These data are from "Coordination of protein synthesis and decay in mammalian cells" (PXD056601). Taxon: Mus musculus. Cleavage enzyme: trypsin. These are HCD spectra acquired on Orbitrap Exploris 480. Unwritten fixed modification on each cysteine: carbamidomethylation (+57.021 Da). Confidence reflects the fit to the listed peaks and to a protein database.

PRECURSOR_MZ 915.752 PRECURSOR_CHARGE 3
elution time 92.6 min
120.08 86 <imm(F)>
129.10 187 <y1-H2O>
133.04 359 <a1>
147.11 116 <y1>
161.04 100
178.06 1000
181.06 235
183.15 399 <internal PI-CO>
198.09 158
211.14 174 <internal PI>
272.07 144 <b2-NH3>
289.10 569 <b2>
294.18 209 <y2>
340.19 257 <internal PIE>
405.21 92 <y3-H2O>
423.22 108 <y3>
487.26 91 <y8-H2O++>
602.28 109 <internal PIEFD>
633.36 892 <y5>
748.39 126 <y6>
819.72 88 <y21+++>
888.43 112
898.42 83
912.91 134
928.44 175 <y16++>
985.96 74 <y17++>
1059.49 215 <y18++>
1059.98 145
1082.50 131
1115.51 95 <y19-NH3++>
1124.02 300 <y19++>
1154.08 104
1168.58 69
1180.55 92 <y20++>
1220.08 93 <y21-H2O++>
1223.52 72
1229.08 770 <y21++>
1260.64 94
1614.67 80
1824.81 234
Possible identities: {"CQPIEFDSTGNRDYAKDDPLEFK": "99%"}
Calculated mass: 2744.2388 Da; Matched intensity: 68%; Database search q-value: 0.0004; Protein match: Integrin alpha-V (Itgav, P43406); Protein positions: 97-119; Taxon: Mus musculus; Stretches of unproven order: C1-Q2, S8-D17, P19-L20